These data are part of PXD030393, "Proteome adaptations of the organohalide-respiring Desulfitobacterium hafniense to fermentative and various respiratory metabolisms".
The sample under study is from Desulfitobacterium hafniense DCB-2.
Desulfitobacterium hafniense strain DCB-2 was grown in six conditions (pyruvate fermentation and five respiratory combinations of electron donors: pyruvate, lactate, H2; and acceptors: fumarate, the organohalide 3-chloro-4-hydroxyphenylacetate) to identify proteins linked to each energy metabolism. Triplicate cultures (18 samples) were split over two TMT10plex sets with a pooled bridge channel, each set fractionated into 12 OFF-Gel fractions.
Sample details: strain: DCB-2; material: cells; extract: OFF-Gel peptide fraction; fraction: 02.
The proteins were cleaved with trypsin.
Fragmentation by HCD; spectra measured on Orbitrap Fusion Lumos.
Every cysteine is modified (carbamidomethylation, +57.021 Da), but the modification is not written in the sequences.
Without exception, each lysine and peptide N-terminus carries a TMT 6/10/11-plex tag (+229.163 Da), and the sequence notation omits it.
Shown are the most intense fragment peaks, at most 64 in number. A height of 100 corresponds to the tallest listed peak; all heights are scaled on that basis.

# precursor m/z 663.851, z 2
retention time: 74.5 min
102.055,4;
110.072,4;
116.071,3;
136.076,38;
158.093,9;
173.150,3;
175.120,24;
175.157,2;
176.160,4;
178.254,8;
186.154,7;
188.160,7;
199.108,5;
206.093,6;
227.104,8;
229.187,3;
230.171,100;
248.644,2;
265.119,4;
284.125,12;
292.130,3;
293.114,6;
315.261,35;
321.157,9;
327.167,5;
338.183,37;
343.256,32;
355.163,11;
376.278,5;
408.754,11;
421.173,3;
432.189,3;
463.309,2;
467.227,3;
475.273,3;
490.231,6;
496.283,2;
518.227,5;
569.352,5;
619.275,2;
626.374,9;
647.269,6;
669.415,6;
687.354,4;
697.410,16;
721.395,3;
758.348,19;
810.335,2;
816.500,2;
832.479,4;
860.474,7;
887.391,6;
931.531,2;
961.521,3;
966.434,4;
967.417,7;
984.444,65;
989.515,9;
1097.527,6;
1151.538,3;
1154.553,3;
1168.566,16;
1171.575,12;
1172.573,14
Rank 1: LPEGAYEYR
Confidence in the match: 0.99
Modified residues: only the fixed ones | Molecular formula: C58[13C]4H92N13[15N]O18 | Explained intensity: 77% | Source protein: Prokaryotic membrane lipoprotein lipid attachment site profile (Dhaf_1643, B8FPG4) | Protein positions: 297-305 | Protein's organism: Desulfitobacterium hafniense | Precursor neutral mass: 1325.687 Da
Annotated peaks: 102.055 is imm E | 136.076 is imm Y | 158.093 is y1-NH3 | 175.120 is y1 | 199.108 is int. PE-CO | 227.104 is int. PE | 230.171 is tag ion | 265.119 is int. YE-CO | 284.125 is int. PEG | 292.130 is int. GAY | 293.114 is int. YE | 315.261 is a1 | 321.157 is y2-NH3 | 338.183 is y2 | 343.256 is b1 | 355.163 is int. PEGA | 421.173 is int. EGAY | 467.227 is y3 | 518.227 is int. PEGAY | 569.352 is b3 | 626.374 is b4 | 647.269 is int. PEGAYE | 669.415 is a5 | 697.410 is b5 | 758.348 is y6 | 832.479 is a6 | 860.474 is b6 | 887.391 is y7 | 961.521 is a7 | 966.434 is y8-H2O | 967.417 is y8-NH3 | 984.444 is y8 | 989.515 is b7